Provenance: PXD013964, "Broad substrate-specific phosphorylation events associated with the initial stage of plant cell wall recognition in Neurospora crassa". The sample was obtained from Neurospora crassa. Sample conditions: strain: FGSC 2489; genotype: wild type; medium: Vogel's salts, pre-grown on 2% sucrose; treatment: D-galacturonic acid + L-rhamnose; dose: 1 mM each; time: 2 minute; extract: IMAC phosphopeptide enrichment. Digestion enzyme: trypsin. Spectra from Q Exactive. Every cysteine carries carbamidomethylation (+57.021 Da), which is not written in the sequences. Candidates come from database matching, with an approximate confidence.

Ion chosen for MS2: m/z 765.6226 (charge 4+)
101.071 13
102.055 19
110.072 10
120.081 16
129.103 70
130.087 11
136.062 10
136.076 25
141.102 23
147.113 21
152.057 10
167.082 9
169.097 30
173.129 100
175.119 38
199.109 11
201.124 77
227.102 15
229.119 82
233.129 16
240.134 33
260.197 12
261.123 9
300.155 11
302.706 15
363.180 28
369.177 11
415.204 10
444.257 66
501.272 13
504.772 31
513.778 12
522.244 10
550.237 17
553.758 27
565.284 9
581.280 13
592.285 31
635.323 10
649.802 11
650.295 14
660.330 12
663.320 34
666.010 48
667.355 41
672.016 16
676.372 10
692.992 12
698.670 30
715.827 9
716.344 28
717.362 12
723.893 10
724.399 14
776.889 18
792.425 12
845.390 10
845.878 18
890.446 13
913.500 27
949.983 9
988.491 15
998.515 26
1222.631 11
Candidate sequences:
#1 VEAPAAEEKIEVSEEKPET(ph)PVAQEEIK - 0.55
Labelled peaks: [(101.071, "Q immonium"), (102.055, "E immonium"), (129.103, "y(1)-H2O+"), (130.087, "y(1)-NH3+"), (147.113, "y(1)+"), (201.124, "a(2)+"), (229.119, "b(2)+"), (240.134, "internal APA"), (260.197, "y(2)+"), (300.155, "b(3)+"), (369.177, "internal EAPA"), (845.390, "y(14)-NH3++"), (913.500, "y(8)+"), (1222.631, "y(11)-H3PO4+")]